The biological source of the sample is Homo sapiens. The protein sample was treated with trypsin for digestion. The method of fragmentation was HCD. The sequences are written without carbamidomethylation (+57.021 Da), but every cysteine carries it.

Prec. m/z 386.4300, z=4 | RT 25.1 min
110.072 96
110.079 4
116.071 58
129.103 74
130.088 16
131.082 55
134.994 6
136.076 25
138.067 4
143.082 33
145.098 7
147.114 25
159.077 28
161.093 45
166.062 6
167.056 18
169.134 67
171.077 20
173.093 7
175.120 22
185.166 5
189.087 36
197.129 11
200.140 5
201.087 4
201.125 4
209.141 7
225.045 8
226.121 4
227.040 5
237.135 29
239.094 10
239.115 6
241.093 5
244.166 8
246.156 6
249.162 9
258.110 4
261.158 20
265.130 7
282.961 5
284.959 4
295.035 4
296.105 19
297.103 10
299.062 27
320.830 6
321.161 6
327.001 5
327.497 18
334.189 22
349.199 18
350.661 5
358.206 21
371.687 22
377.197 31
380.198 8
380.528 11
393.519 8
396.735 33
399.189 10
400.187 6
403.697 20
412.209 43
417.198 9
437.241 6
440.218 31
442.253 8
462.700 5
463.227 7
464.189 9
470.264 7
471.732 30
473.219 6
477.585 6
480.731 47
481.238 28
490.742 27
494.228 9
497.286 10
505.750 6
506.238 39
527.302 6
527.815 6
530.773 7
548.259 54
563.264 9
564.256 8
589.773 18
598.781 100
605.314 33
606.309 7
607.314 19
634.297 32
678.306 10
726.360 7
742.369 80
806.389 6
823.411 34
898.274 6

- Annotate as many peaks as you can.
  175.120: y1
246.156: y2
377.197: y3
506.238: y4
605.314: y5
742.369: y6
371.687: y6++
440.218: y7++
490.742: y8++
327.497: y8+++
548.259: y9++
598.781: y10++
634.297: y11++
189.087: b2
589.773: y10-H2O++
171.077: b2-H2O
258.110: b3-H2O
161.093: a2
110.072: Imm-H

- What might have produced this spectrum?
  STSATDTHHVEMAR 0.99